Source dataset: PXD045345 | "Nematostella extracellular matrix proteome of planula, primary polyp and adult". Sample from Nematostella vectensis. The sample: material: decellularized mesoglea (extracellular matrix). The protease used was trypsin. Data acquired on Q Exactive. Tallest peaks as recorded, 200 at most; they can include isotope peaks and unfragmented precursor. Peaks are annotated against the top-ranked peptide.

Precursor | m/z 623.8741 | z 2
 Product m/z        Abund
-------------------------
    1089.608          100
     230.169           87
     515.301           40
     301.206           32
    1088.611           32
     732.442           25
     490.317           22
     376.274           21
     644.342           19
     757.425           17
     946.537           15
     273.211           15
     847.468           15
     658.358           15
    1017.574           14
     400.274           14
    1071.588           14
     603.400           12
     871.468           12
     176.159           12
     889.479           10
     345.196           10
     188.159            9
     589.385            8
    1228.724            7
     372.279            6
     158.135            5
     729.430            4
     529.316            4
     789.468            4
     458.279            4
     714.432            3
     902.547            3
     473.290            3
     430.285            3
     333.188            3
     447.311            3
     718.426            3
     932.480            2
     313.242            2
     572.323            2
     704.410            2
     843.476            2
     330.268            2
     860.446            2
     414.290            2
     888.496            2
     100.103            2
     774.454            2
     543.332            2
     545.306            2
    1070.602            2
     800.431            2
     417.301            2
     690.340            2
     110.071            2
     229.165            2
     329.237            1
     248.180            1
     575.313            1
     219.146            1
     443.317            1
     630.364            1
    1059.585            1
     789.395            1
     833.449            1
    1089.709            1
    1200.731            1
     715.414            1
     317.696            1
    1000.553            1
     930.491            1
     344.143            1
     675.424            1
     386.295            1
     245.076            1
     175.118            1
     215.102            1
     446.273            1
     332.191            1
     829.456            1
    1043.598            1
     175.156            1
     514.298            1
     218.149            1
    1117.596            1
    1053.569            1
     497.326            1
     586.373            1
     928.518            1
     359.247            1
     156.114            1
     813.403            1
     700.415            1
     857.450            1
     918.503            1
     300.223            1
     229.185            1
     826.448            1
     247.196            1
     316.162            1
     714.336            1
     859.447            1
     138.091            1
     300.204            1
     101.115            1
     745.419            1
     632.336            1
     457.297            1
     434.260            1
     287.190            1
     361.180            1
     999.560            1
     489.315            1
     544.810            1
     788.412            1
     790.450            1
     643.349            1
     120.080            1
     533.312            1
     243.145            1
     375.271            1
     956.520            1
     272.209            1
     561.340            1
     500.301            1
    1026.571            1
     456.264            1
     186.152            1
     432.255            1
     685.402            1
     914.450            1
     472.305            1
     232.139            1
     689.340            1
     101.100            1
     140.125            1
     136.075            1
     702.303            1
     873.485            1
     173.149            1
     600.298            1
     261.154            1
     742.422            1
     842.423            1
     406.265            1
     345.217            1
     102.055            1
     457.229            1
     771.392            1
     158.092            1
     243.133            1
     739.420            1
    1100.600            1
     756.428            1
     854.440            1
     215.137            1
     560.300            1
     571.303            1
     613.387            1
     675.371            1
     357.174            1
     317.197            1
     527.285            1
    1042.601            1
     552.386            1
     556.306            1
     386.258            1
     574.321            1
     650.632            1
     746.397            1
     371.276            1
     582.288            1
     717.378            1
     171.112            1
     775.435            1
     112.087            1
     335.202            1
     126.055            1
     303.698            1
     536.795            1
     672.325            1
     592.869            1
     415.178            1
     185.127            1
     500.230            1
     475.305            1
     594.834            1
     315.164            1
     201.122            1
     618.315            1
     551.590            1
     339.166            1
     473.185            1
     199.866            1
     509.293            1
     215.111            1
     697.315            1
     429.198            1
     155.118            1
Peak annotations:
imm E: 102.055
int. VD: 215.102
int. EL-CO: 215.137
intact tag: 230.169
int. EL: 243.133
int. DE: 245.076
a1: 273.211
b1: 301.206
int. ELN-H2O: 339.166
int. VDE: 344.143
int. ELN: 357.174
y1-NH3: 359.247
a2: 372.279
y1: 376.274
b2: 400.274
int. VDEL: 457.229
y2-H2O: 472.305
y2-NH3: 473.290
y2: 490.317
b3: 515.301
y3-NH3: 586.373
y3: 603.400
b4: 644.342
y4-H2O: 714.432
y4-NH3: 715.414
a5: 729.430
y4: 732.442
b5-H2O: 739.420
b5: 757.425
y5-H2O: 829.456
a6: 843.476
y5: 847.468
b6-NH3: 854.440
b6: 871.468
y6-H2O: 928.518
y6: 946.537
Putative peptide: (tmt)-AVDELNK(tmt) (tentative); else (tmt)-AVDEINK(tmt) (tentative)
I/L variants: identical fragment masses.